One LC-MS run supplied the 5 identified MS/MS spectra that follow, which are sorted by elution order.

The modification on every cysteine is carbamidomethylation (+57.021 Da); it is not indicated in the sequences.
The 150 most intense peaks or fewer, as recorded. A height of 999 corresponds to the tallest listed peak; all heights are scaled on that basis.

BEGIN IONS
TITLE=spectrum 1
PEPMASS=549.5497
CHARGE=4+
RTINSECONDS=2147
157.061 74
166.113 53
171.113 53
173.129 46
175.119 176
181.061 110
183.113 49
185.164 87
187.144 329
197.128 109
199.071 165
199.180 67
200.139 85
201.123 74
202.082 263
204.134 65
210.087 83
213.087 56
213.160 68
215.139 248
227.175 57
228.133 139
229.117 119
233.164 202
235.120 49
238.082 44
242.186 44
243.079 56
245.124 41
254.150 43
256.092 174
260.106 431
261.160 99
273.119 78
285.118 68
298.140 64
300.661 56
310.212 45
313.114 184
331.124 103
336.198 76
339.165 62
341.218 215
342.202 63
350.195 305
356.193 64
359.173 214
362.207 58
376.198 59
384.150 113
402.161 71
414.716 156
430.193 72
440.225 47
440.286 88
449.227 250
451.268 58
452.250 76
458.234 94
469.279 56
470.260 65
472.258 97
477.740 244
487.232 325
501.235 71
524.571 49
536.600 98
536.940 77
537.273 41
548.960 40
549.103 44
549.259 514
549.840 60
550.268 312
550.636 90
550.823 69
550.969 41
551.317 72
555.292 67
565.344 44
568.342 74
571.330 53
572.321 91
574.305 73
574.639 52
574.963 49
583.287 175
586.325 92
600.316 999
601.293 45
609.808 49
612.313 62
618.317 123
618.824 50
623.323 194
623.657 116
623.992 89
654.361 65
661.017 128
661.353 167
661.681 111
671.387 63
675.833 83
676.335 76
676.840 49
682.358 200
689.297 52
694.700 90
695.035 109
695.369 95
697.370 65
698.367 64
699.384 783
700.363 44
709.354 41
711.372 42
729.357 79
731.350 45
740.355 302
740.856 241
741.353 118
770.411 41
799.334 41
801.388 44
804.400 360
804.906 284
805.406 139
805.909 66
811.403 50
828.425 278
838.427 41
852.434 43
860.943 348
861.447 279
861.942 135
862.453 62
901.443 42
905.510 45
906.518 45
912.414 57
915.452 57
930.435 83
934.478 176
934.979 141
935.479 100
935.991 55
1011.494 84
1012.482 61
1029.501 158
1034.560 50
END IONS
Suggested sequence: ITLFLKEDQLEYLEERR (99%)
Precursor error: +2.9 ppm
Matched intensity: 31%
Bond coverage: 10 of 16
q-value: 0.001
Explained peaks: y1 at 175.119; y2 2+ at 166.113; y9 2+ at 618.317; y10 2+ at 675.833; y11 2+ at 740.355; y12 2+ at 804.400; y12 3+ at 536.600; y13 2+ at 860.943; y13 3+ at 574.305; y14 2+ at 934.478; y14 3+ at 623.323; y15 3+ at 661.017; y16 3+ at 694.700; b2 at 215.139; y9-NH3 2+ at 609.808; y11-H2O 2+ at 731.350; y13-NH3 2+ at 852.434; b2-H2O at 197.128; b3-H2O at 310.212; b8-NH3 2+ at 472.258; a2 at 187.144; internal TLF at 362.207; y13 3+ M+1 at 574.639; y9 2+ M+1 at 618.824; y14 3+ M+1 at 623.657; y14 3+ M+2 at 623.992; y15 3+ M+1 at 661.353; y10 2+ M+1 at 676.335; y10 2+ M+2 at 676.840; y16 3+ M+1 at 695.035; y16 3+ M+2 at 695.369; y11 2+ M+1 at 740.856; y11 2+ M+2 at 741.353; y12 2+ M+1 at 804.906; y12 2+ M+2 at 805.406; y12 2+ M+3 at 805.909; y13 2+ M+1 at 861.447; y13 2+ M+2 at 861.942; y14 2+ M+1 at 934.979; y14 2+ M+2 at 935.479

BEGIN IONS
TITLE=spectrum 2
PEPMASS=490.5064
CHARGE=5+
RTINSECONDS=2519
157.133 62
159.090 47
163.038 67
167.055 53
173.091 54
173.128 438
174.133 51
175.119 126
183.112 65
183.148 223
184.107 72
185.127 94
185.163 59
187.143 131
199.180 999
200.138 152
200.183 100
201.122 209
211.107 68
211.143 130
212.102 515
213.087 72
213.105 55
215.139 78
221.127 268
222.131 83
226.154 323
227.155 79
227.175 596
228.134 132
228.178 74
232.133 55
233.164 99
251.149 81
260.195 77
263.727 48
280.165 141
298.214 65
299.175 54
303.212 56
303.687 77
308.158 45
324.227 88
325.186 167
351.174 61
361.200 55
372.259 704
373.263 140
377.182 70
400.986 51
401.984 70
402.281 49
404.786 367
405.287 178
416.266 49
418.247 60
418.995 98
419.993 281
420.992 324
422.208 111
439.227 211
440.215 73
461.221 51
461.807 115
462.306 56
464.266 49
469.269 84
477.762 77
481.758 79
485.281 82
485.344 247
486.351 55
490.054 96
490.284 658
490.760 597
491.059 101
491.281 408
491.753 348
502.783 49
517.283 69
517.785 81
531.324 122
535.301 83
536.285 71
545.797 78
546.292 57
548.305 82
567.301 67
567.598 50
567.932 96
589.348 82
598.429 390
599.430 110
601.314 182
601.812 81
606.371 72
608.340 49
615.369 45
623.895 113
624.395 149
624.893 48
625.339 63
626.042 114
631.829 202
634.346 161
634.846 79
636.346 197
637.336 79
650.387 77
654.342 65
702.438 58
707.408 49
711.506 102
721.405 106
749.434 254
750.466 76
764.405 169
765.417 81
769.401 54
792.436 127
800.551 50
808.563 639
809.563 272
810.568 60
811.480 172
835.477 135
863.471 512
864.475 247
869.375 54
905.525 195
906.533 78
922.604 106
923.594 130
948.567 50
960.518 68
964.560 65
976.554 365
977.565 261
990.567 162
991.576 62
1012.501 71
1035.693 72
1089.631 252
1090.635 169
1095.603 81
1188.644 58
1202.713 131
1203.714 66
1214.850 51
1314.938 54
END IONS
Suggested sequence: LLAGVTIAHGGVLPNINPILLPKK (99%)
Precursor error: -1.5 ppm
Matched intensity: 35%
Bond coverage: 13 of 23
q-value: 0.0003
Explained peaks: y3 at 372.259; y4 at 485.344; y5 at 598.429; y6 at 711.506; y7 at 808.563; y7 2+ at 404.786; y8 at 922.604; y8 2+ at 461.807; y9 at 1035.693; y11 2+ at 623.895; y11 3+ at 416.266; b2 at 227.175; b3 at 298.214; b11 at 990.567; b12 at 1089.631; b13 at 1202.713; b14 2+ at 650.387; b15 2+ at 707.408; a2 at 199.180; internal AGV at 228.134; internal PIL at 324.227; internal LPN at 325.186; internal HGGV at 351.174; internal PNIN at 439.227; internal PNINP at 536.285; a2 M+1 at 200.183; b2 M+1 at 228.178; y3 M+1 at 373.263; y7 2+ M+1 at 405.287; y8 2+ M+1 at 462.306; y4 M+1 at 486.351; y5 M+1 at 599.430; y11 2+ M+1 at 624.395; y11 2+ M+2 at 624.893; y7 M+1 at 809.563; y7 M+2 at 810.568; b11 M+1 at 991.576; b12 M+1 at 1090.635; b13 M+1 at 1203.714

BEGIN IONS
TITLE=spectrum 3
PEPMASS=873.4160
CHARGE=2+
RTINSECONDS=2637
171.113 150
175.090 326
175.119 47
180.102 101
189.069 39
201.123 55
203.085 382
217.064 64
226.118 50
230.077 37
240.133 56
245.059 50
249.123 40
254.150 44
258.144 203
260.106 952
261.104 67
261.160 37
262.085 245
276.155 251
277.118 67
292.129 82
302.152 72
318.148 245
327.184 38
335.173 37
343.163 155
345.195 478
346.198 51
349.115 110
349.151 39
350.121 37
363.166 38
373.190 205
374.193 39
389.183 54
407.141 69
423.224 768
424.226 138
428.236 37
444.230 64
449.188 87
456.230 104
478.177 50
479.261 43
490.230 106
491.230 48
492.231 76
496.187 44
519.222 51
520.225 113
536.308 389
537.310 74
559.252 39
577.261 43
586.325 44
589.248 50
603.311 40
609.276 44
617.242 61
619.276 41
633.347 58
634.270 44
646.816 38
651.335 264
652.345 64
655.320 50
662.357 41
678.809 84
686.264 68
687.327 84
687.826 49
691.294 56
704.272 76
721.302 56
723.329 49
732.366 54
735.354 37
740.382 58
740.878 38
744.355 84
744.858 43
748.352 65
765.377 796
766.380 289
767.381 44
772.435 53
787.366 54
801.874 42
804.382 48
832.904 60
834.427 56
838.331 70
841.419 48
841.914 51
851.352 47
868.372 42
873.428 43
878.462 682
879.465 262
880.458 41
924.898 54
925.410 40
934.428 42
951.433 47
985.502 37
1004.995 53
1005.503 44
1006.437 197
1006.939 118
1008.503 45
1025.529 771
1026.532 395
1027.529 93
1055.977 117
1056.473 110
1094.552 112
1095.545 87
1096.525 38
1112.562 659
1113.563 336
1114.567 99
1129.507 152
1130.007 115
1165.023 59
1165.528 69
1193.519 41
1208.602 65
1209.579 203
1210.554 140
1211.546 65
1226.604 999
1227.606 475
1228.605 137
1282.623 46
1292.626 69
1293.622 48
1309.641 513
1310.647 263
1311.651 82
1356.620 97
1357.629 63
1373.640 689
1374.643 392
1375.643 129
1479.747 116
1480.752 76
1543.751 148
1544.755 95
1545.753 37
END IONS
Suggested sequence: AMGIM(+15.99)NSFINDIFEK (99%)
Precursor error: +0.6 ppm
Matched intensity: 79%
Bond coverage: 12 of 14
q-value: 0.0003
Explained peaks: y2 at 276.155; y3 at 423.224; y4 at 536.308; y5 at 651.335; y6 at 765.377; y7 at 878.462; y8 at 1025.529; y9 at 1112.562; y10 at 1226.604; y11 at 1373.640; y11 2+ at 687.327; y13 at 1543.751; b2 at 203.085; b3 at 260.106; b4 at 373.190; b5 at 520.225; b6 at 634.270; b7 at 721.302; b8 at 868.372; y2-H2O at 258.144; y6-NH3 at 748.352; y8-NH3 at 1008.503; y9-H2O at 1094.552; y10-H2O at 1208.602; y10-NH3 at 1209.579; y11-CH4SO at 1309.641; y11-NH3 at 1356.620; y11-CH4SO 2+ at 655.320; y11-NH3 2+ at 678.809; y12-NH3 2+ at 735.354; y13-CH4SO at 1479.747; b5-CH4SO at 456.230; b6-NH3 at 617.242; b7-NH3 at 704.272; a2 at 175.090; a4 at 345.195; a5 at 492.231; parent-CH4SO 2+ at 841.419; internal GI at 171.113; internal MG at 189.069; internal ND at 230.077; internal FE-CO at 249.123; internal FI at 261.160; internal M(+15.99)N at 262.085; internal FE at 277.118; internal MGI at 302.152; internal GIM(+15.99) at 318.148; internal IND at 343.163; internal M(+15.99)NS at 349.115; internal NSF at 349.151; internal MGIM(+15.99) at 449.188; internal FIND at 490.230; internal M(+15.99)NSF at 496.187; a4 M+1 at 346.198; internal M(+15.99)NS M+1 at 350.121; b4 M+1 at 374.193; y3 M+1 at 424.226; internal FIND M+1 at 491.230; y4 M+1 at 537.310; y11 2+ M+1 at 687.826; y6 M+1 at 766.380; y6 M+2 at 767.381; parent-CH4SO 2+ M+1 at 841.914; y7 M+1 at 879.465; y8 M+1 at 1026.532; y8 M+2 at 1027.529; y9 M+1 at 1113.563; y9 M+2 at 1114.567; y10 M+1 at 1227.606; y10 M+2 at 1228.605; y11-CH4SO M+1 at 1310.647; y11-CH4SO M+2 at 1311.651; y11-NH3 M+1 at 1357.629; y11 M+1 at 1374.643; y11 M+2 at 1375.643; y13-CH4SO M+1 at 1480.752; y13 M+1 at 1544.755; y13 M+2 at 1545.753

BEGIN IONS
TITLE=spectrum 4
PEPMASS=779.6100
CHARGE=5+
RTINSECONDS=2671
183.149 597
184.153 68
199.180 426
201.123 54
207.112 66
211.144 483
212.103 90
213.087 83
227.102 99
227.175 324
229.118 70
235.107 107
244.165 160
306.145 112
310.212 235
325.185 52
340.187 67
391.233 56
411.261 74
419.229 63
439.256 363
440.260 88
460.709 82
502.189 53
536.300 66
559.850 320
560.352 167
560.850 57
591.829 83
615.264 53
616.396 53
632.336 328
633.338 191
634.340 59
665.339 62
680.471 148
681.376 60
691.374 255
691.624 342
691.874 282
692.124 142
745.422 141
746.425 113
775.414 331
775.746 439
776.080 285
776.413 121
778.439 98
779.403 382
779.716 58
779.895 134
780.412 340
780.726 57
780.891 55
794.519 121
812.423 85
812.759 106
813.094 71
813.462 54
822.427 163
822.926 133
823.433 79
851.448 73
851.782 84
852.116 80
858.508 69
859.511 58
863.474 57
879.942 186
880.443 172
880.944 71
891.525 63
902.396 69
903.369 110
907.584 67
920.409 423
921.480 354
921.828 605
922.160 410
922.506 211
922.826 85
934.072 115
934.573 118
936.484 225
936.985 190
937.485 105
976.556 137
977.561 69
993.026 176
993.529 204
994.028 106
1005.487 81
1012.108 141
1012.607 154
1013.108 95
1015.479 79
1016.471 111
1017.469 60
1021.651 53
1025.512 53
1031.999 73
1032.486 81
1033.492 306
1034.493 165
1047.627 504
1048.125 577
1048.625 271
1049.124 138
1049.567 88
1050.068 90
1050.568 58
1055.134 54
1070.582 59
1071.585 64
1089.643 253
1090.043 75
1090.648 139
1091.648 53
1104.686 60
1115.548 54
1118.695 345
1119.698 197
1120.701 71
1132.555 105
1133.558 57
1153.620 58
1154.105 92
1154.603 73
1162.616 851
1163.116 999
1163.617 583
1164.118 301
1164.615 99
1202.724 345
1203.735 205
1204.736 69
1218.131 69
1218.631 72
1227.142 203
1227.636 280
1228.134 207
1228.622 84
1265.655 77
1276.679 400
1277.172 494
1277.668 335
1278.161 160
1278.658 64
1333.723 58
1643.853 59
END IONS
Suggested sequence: YAAISQDNGLVPIVEPEILLDGEHNIDRTFEVAKK (90%)
Precursor error: -1.9 ppm
Matched intensity: 44%
Bond coverage: 14 of 34
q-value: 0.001
Explained peaks: y14 at 1643.853; y14 2+ at 822.427; y15 2+ at 879.942; y16 2+ at 936.484; y17 2+ at 993.026; y18 2+ at 1049.567; y20 2+ at 1162.616; y20 3+ at 775.414; y21 2+ at 1227.142; y22 2+ at 1276.679; y22 3+ at 851.448; b2 at 235.107; b3 at 306.145; b4 at 419.229; b9 at 920.409; b10 at 1033.492; b11 at 1132.555; y20-H2O 2+ at 1153.620; y20-NH3 2+ at 1154.105; y21-H2O 2+ at 1218.131; b9-H2O at 902.396; b10-H2O at 1015.479; b10-NH3 at 1016.471; b11-NH3 at 1115.548; a2 at 207.112; a4 at 391.233; internal LVP at 310.212; internal PEI at 340.187; internal PIVE at 439.256; internal PIVE M+1 at 440.260; y20 3+ M+1 at 775.746; y20 3+ M+2 at 776.080; y20 3+ M+3 at 776.413; y14 2+ M+1 at 822.926; y14 2+ M+2 at 823.433; y22 3+ M+1 at 851.782; y22 3+ M+2 at 852.116; y15 2+ M+1 at 880.443; y15 2+ M+2 at 880.944; y16 2+ M+1 at 936.985; y16 2+ M+2 at 937.485; y17 2+ M+1 at 993.529; y17 2+ M+2 at 994.028; b10-NH3 M+1 at 1017.469; b10 M+1 at 1034.493; y18 2+ M+1 at 1050.068; y18 2+ M+2 at 1050.568; b11 M+1 at 1133.558; y20-NH3 2+ M+1 at 1154.603; y20 2+ M+1 at 1163.116; y20 2+ M+2 at 1163.617; y20 2+ M+3 at 1164.118; y21-H2O 2+ M+1 at 1218.631; y21 2+ M+1 at 1227.636; y21 2+ M+2 at 1228.134; y22 2+ M+1 at 1277.172; y22 2+ M+2 at 1277.668; y22 2+ M+3 at 1278.161

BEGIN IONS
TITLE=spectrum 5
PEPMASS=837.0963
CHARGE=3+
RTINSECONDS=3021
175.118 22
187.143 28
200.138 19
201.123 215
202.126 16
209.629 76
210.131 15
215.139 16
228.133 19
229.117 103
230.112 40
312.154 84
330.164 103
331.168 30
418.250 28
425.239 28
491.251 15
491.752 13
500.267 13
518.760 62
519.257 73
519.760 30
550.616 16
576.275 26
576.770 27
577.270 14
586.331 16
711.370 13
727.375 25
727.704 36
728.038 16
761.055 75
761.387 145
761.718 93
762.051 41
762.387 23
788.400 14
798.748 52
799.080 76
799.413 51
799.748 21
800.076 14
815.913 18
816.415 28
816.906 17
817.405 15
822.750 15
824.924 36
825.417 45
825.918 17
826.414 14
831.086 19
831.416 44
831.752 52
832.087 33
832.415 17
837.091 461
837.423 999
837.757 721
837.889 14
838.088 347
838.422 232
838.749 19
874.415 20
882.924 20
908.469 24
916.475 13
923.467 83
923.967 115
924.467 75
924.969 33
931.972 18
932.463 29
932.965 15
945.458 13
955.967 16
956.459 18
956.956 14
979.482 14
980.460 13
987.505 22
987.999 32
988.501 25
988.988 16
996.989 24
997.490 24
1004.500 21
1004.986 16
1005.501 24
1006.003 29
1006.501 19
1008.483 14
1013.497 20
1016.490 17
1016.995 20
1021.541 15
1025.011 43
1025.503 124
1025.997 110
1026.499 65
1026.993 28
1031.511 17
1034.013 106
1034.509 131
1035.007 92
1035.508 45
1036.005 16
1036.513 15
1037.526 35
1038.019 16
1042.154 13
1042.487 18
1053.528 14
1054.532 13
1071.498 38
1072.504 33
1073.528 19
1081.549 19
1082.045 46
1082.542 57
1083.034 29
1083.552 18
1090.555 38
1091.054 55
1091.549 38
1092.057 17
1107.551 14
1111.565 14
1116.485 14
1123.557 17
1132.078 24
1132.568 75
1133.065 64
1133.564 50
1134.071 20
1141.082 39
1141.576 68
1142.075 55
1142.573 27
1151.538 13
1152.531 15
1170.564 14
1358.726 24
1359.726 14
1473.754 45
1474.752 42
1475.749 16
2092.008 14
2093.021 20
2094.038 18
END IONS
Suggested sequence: DITLGFVDLLRDDFVEQDRSR (99%)
Precursor error: +2.5 ppm
Matched intensity: 78%
Bond coverage: 11 of 20
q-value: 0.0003
Explained peaks: y1 at 175.118; y3 at 418.250; y3 2+ at 209.629; y8 2+ at 518.760; y9 at 1151.538; y9 2+ at 576.275; y13 2+ at 824.924; y15 2+ at 931.972; y16 2+ at 1005.501; y17 2+ at 1034.013; y18 2+ at 1090.555; y18 3+ at 727.375; y19 2+ at 1141.082; y19 3+ at 761.055; y20 3+ at 798.748; b2 at 229.117; b3 at 330.164; b5 at 500.267; b12 at 1358.726; b13 at 1473.754; b18 at 2092.008; y13-H2O 2+ at 815.913; y13-NH3 2+ at 816.415; y16-NH3 2+ at 996.989; y17-H2O 2+ at 1025.011; y17-NH3 2+ at 1025.503; y18-H2O 2+ at 1081.549; y18-NH3 2+ at 1082.045; y19-H2O 2+ at 1132.078; y19-NH3 2+ at 1132.568; b3-H2O at 312.154; b4-H2O at 425.239; a2 at 201.123; parent-H2O 3+ at 831.086; parent-NH3 3+ at 831.416; parent 3+ at 837.091; internal IT-CO at 187.143; internal IT at 215.139; a2 M+1 at 202.126; y3 2+ M+1 at 210.131; b3 M+1 at 331.168; y8 2+ M+1 at 519.257; y8 2+ M+2 at 519.760; y18 3+ M+1 at 727.704; y18 3+ M+2 at 728.038; y19 3+ M+1 at 761.387; y19 3+ M+2 at 761.718; y19 3+ M+3 at 762.051; y20 3+ M+1 at 799.080; y20 3+ M+2 at 799.413; y20 3+ M+3 at 799.748; parent-NH3 3+ M+1 at 831.752; parent-NH3 3+ M+2 at 832.087; parent-NH3 3+ M+3 at 832.415; parent 3+ M+1 at 837.423; parent 3+ M+2 at 837.757; parent 3+ M+3 at 838.088; y16-NH3 2+ M+1 at 997.490; y16 2+ M+1 at 1006.003; y16 2+ M+2 at 1006.501; y17-NH3 2+ M+1 at 1025.997; y17-NH3 2+ M+2 at 1026.499; y17-NH3 2+ M+3 at 1026.993; y17 2+ M+1 at 1034.509; y17 2+ M+2 at 1035.007; y17 2+ M+3 at 1035.508; y18-NH3 2+ M+1 at 1082.542; y18-NH3 2+ M+2 at 1083.034; y18 2+ M+1 at 1091.054; y18 2+ M+2 at 1091.549; y18 2+ M+3 at 1092.057; y19-NH3 2+ M+1 at 1133.065; y19-NH3 2+ M+2 at 1133.564; y19-NH3 2+ M+3 at 1134.071; y19 2+ M+1 at 1141.576; y19 2+ M+2 at 1142.075; y19 2+ M+3 at 1142.573; b12 M+1 at 1359.726; b13 M+1 at 1474.752; b13 M+2 at 1475.749; b18 M+1 at 2093.021; b18 M+2 at 2094.038

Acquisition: The sample was taken from Nicotiana benthamiana. The study asks how TOR kinase regulates the chloroplast ppGpp synthase RSH3. Proteomic runs in Nicotiana benthamiana leaves test proximity labelling of proteins by TurboID-LST8 against a TurboID-YFP control (with or without co-expressed RSH3-GFP, 30 min or 2 h biotin). They also map phosphosites on immunoprecipitated RSH3 N-terminal region-GFP after TOR inhibition with AZD-8055 or a mock control. Experimental condition: material: leaf; treatment: vehicle (DMSO). enzyme=trypsin. Acquired on Q Exactive with HCD.